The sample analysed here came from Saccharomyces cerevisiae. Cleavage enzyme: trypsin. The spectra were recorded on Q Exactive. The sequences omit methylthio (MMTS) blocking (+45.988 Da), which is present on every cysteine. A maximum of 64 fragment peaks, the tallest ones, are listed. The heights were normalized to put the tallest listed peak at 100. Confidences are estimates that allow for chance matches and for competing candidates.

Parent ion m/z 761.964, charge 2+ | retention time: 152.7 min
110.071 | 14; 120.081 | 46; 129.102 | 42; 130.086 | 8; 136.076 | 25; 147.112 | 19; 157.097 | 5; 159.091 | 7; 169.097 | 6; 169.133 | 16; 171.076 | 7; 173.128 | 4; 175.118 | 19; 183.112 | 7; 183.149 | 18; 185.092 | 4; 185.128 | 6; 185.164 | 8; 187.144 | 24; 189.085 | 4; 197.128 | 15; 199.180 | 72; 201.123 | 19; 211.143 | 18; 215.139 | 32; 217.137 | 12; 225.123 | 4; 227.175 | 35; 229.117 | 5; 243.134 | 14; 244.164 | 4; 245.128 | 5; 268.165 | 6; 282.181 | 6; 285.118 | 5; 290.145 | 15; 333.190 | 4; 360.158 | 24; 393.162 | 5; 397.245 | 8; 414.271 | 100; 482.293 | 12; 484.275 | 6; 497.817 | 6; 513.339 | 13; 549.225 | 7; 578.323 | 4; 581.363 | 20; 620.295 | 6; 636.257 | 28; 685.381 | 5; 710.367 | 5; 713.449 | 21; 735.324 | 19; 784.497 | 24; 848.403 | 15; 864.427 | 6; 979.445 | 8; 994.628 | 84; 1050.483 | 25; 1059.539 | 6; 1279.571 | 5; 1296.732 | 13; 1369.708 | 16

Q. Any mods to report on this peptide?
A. Modifications to report: none.

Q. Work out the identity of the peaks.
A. 147.112 = y1 +K, 414.271 = y4 +PAV, 513.339 = y5 +V, 713.449 = y7 +SL, 784.497 = y8 +A, 994.628 = y10 +PL, 497.817 = y10++, 227.175 = b2 +LI, 129.102 = y1-H2O, 130.086 = y1-NH3, 397.245 = b4-H2O, 199.180 = a2, 268.165 = internal-VPA, 282.181 = internal-PLA, 482.293 = internal-PLASL, 581.363 = internal-PLASLV

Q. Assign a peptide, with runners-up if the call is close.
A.
- LISTNPLASLVPAVK (0.99)